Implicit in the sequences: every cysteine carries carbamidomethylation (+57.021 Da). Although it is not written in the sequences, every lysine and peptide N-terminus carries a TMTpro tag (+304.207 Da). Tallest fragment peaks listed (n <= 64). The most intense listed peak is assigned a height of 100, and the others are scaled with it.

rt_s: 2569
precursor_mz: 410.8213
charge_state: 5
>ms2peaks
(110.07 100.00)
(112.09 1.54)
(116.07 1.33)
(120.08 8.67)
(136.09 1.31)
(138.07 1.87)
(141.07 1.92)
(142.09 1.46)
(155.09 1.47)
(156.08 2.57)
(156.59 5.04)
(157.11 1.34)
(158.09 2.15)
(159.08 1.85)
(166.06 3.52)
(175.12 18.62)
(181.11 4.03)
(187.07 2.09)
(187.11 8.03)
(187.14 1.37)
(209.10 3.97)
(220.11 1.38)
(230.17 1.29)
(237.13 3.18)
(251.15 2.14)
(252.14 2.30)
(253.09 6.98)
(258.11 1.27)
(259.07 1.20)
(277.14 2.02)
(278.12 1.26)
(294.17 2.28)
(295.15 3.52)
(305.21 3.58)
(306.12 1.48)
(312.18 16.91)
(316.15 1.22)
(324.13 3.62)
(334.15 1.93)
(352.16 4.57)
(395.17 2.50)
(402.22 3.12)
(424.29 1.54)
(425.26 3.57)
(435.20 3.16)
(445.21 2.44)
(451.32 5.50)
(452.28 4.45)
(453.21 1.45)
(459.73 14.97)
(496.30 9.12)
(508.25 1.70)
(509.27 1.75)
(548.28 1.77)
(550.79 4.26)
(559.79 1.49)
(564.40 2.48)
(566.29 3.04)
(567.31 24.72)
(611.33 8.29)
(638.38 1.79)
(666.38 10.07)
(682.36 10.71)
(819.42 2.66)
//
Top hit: FDVHDVTLHADAIHR, secure
Mods: only the fixed ones
Precursor mass error: -0.8 ppm
Protein: Elongation factor 2 (EEF2, P13639)
Location: 702-716
Measured neutral mass: 2049.070 Da
Residues the ladder does not order: none
Peak labels: 175.12 [y1+ +R], 312.18 [y2+ +H], 156.59 [y2++], 425.26 [y3+ +I], 496.30 [y4+ +A], 611.33 [y5+ +D], 682.36 [y6+ +A], 819.42 [y7+ +H], 452.28 [b1+ +F], 567.31 [b2+ +D], 666.38 [b3+ +V], 402.22 [b4++ +H], 459.73 [b5++ +D], 509.27 [b6++ +V], 559.79 [b7++ +T], 157.11 [y1-H2O+], 158.09 [y1-NH3+], 294.17 [y2-H2O+], 295.15 [y2-NH3+], 550.79 [b7-H2O++], 424.29 [a1+], 638.38 [a3+], 159.08 [internal AD-CO], 181.11 [internal HA-CO], 187.07 [internal AD], 209.10 [internal HA], 237.13 [internal VH], 251.15 [internal LH], 253.09 [internal HD], 258.11 [internal ADA], 316.15 [internal DVT], 324.13 [internal HAD], 352.16 [internal DVH], 395.17 [internal HADA], 453.21 [internal HDVT], 110.07 [imm. H], 112.09 [imm. R-NH3], 120.08 [imm. F], 305.21 [whole tag]

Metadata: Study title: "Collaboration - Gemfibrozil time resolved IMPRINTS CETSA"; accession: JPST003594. Organism: Homo sapiens. Protein digestion was performed with trypsin. Instrument = Q Exactive; fragmentation = HCD.